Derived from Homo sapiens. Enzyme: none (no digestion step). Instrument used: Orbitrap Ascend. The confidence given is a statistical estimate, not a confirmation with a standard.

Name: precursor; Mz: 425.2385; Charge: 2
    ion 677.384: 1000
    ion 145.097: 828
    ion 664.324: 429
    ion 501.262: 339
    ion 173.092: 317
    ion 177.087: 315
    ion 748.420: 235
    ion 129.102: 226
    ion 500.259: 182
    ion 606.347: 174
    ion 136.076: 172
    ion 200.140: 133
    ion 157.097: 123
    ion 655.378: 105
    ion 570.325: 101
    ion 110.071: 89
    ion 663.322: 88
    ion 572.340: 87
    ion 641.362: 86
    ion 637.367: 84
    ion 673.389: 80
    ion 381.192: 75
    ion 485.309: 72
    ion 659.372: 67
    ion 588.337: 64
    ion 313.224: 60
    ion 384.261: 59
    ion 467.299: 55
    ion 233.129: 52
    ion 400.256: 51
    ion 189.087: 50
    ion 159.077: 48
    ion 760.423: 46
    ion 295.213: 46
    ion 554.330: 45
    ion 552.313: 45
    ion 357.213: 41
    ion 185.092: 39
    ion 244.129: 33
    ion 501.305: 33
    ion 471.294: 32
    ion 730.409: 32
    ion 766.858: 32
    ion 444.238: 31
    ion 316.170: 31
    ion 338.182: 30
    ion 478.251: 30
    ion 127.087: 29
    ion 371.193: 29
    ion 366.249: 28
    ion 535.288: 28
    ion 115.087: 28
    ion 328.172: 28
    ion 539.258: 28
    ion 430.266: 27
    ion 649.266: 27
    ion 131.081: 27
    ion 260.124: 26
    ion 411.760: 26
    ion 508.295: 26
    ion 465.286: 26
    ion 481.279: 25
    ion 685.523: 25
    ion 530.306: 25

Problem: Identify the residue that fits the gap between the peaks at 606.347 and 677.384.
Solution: The spacing comes out at 71.037. That corresponds to alanine (A), residue mass 71.037.

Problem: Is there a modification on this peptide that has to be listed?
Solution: No, there is none to report.

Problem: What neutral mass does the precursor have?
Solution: 848.462 Da, from (m/z − 1.00728) × 2.

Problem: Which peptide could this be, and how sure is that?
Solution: {"TAAKLSTSA": 0.99}

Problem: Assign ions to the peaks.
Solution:
677.384	y7
145.097	a2
173.092	b2
177.087	y2
748.420	y8
606.347	y6
200.140	int AK
655.378	b7-H2O
572.340	b6
673.389	b7
485.309	b5
659.372	y7-H2O
588.337	y6-H2O
313.224	int AKL
384.261	int AAKL
467.299	b5-H2O
400.256	int AKLS
189.087	int ST
159.077	y2-H2O
760.423	b8
554.330	b6-H2O
244.129	b3
730.409	y8-H2O
478.251	y5
430.266	int KLST
260.124	y3-H2O

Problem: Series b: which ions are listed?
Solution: b2, b3, b5, b6, b7 and b8.